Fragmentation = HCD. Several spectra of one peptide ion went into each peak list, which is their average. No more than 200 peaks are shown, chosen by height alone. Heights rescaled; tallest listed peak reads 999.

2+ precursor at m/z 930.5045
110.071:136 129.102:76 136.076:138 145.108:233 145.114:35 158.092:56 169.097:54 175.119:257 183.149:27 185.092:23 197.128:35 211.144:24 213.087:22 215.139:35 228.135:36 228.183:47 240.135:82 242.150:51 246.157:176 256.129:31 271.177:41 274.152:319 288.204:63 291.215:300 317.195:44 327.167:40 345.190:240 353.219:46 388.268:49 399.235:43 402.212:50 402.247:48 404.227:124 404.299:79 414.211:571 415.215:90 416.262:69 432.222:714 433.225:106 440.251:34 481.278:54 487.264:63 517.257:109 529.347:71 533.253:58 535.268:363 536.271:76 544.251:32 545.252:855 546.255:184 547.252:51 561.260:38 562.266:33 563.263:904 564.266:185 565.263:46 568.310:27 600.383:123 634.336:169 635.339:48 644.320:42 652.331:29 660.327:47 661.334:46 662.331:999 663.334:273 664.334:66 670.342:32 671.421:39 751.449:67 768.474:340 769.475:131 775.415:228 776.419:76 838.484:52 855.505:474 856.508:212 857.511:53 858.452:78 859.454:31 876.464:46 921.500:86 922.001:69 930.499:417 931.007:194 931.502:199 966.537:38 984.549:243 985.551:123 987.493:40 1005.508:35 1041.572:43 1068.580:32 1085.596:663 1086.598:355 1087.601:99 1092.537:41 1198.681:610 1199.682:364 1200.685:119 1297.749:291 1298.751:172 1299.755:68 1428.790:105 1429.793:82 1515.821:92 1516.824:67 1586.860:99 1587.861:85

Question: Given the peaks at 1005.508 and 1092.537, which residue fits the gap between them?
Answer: A residue mass of 87.032, that of serine (S), matches the observed gap of 87.029.

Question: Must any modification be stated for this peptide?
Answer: Yes: an iTRAQ 4-plex tag on the N-terminus.

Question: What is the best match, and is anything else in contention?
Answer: [+144.1021]-EASMVITESPAALQLR
P(correct): 99%

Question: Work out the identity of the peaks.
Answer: 175.12 -> y1, 288.20 -> y2, 416.26 -> y3, 529.35 -> y4, 600.38 -> y5, 671.42 -> y6, 768.47 -> y7, 855.51 -> y8, 984.55 -> y9, 1085.60 -> y10, 1198.68 -> y11, 1297.75 -> y12, 1428.79 -> y13, 1515.82 -> y14, 1586.86 -> y15, 274.15 -> b1, 345.19 -> b2, 432.22 -> b3, 563.26 -> b4, 662.33 -> b5, 775.42 -> b6, 876.46 -> b7, 1005.51 -> b8, 1092.54 -> b9, 158.09 -> y1-NH3, 271.18 -> y2-NH3, 399.24 -> y3-NH3, 751.45 -> y7-NH3, 838.48 -> y8-NH3, 966.54 -> y9-H2O, 1068.58 -> y10-NH3, 414.21 -> b3-H2O, 545.25 -> b4-H2O, 644.32 -> b5-H2O, 858.45 -> b7-H2O, 987.49 -> b8-H2O, 246.16 -> a1, 317.20 -> a2, 404.23 -> a3, 535.27 -> a4, 634.34 -> a5, 921.50 -> p-H2O++, 930.50 -> p++, 169.10 -> int PA, 185.09 -> int SP, 197.13 -> int IT-H2O, 215.14 -> int IT, 240.14 -> int PAA, 242.15 -> int LQ, 256.13 -> int SPA, 327.17 -> int SPAA, 353.22 -> int PAAL, 481.28 -> int PAALQ, 145.11 -> whole tag, 415.22 -> b3-H2O iso1, 433.23 -> b3 iso1, 536.27 -> a4 iso1, 546.26 -> b4-H2O iso1, 547.25 -> b4-H2O iso2, 564.27 -> b4 iso1, 565.26 -> b4 iso2, 635.34 -> a5 iso1, 663.33 -> b5 iso1, 664.33 -> b5 iso2, 769.48 -> y7 iso1, 776.42 -> b6 iso1, 856.51 -> y8 iso1, 857.51 -> y8 iso2, 859.45 -> b7-H2O iso1, 922.00 -> p-H2O++ iso1, 931.01 -> p++ iso1, 931.50 -> p++ iso2, 985.55 -> y9 iso1, 1086.60 -> y10 iso1, 1087.60 -> y10 iso2, 1199.68 -> y11 iso1, 1200.69 -> y11 iso2, 1298.75 -> y12 iso1, 1299.76 -> y12 iso2, 1429.79 -> y13 iso1, 1516.82 -> y14 iso1, 1587.86 -> y15 iso1

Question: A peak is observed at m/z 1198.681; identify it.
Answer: The ion y11 accounts for m/z 1198.681: the last 11 residues (ITESPAALQLR), charge 1+.

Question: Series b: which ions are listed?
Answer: b1, b2, b3, b4, b5, b6, b7, b8 and b9.

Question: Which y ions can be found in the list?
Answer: y1, y2, y3, y4, y5, y6, y7, y8, y9, y10, y11, y12, y13, y14 and y15.